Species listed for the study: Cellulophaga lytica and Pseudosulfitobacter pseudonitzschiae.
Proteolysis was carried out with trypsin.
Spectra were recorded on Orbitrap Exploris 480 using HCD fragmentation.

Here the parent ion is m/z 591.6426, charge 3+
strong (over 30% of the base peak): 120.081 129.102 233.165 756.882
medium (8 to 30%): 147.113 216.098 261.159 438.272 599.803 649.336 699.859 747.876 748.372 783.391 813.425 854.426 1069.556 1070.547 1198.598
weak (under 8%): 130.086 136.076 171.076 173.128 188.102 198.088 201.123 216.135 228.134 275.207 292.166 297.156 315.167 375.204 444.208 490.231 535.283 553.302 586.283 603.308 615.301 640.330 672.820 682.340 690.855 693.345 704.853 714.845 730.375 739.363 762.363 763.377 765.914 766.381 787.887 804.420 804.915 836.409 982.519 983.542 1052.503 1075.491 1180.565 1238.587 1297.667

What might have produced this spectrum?
  FINTVESKATEDYKK - confident

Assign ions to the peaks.
147.113: y1, 275.207: y2, 438.272: y3, 553.302: y4, 682.340: y5, 783.391: y6, 854.426: y7, 982.519: y8, 1069.556: y9, 535.283: y9^2, 1198.598: y10, 599.803: y10^2, 1297.667: y11, 649.336: y11^2, 699.859: y12^2, 756.882: y13^2, 813.425: y14^2, 261.159: b2, 375.204: b3, 129.102: y1-H2O, 130.086: y1-NH3, 836.409: y7-H2O, 640.330: y11-H2O^2, 690.855: y12-H2O^2, 747.876: y13-H2O^2, 748.372: y13-NH3^2, 804.420: y14-H2O^2, 233.165: a2, 173.128: int(TV-CO), 188.102: int(NT-CO), 198.088: int(NT-H2O), 201.123: int(TV), 216.098: int(NT), 216.135: int(SK), 228.134: int(IN), 292.166: int(YK), 297.156: int(NTV-H2O), 315.167: int(NTV), 444.208: int(NTVE), 120.081: Imm-F, 136.076: Imm-Y, 804.915: y14-H2O^2+i

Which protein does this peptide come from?
2-nitropropane dioxygenase NPD (Celly_1059, F0RET3, Cellulophaga lytica), residues 207 to 221.